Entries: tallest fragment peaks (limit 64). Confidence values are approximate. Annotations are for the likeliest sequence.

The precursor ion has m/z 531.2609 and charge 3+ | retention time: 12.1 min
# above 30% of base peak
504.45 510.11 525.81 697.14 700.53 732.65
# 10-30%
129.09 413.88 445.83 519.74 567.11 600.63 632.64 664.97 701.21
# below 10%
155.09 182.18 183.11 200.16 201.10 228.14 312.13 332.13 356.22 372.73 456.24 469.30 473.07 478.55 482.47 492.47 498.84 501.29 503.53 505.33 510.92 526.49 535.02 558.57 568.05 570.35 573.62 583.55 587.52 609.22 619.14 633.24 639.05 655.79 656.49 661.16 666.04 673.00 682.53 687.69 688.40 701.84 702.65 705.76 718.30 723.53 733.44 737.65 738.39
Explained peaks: 445.83 y8^2, 510.11 y9^2, 567.11 y10^2, 632.64 y11^2, 697.14 y12^2, 732.65 y13^2, 200.16 b2, 700.53 b13-H2O^2
Plausible peptides: {"KAEMIEM[Oxidation]RPSGGNR": "highly likely"}
PTMs: oxidation on M7 | Precursor mass error: +0.1 ppm | Bond coverage: 6 of 13 | Protein: Large ribosomal subunit assembly factor BipA (typA, A0A1S1P7R4) | Organism: Methylorubrum extorquens | Neutral mass: 1590.761 Da

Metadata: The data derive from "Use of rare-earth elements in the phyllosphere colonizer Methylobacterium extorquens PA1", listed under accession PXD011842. The specimen is from Methylorubrum extorquens PA1. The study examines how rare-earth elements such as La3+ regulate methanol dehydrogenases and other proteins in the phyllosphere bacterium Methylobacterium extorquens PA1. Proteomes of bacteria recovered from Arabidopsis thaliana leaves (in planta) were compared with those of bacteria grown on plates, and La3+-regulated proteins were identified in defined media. Conditions of this sample: strain: PA1; material: bacterial cells. Peptides were generated by digestion with trypsin. MS instrument: Orbitrap Fusion | fragmentation: HCD. The fragment scans are low resolution (about ±0.5 m/z).